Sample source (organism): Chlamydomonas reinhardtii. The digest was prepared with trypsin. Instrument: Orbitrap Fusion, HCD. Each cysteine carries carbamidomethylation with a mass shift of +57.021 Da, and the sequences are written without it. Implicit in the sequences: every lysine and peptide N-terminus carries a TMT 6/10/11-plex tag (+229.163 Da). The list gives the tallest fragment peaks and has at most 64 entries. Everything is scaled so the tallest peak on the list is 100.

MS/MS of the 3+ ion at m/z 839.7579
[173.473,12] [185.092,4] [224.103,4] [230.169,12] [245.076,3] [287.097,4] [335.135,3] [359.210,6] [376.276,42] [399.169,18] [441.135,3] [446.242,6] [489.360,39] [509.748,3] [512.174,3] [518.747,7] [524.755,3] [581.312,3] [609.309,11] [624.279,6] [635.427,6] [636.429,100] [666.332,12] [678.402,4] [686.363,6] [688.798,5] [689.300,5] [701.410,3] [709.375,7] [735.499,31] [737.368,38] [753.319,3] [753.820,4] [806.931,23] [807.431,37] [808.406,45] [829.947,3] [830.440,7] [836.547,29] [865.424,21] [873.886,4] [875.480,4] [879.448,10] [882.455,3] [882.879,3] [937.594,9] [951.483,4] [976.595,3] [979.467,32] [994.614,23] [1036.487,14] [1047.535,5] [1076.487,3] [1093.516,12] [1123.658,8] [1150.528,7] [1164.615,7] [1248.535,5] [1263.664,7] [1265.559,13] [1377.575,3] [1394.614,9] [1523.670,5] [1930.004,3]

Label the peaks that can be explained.
y_1 376.276, y_2 489.360, y_3 636.429, y_4 735.499, y_5 836.547, y_6 937.594, y_7 994.614, y_8 1123.658, b_1 359.210, b_2 446.242, b_3 609.309, b_4 666.332, b_5 737.368, b_6 808.406, b_7 865.424, b_8 979.467, b_9 1036.487, b_10 1093.516, b_11 1150.528, b_12 1265.559, b_13 1394.614, y_7-H2O 976.595, b_10-NH3 1076.487, b_12-NH3 1248.535, b_13-NH3 1377.575, a_3 581.312, a_5 709.375, DE internal 245.076, GGGD internal 287.097, whole tag 230.169

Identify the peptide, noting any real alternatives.
ESYGAAGNGGGDEEGTTVFIK
Confidence: confident, 99%

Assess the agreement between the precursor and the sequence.
Error in ppm: +3.3 (calculated m/z 839.7552).

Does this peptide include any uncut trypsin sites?
None.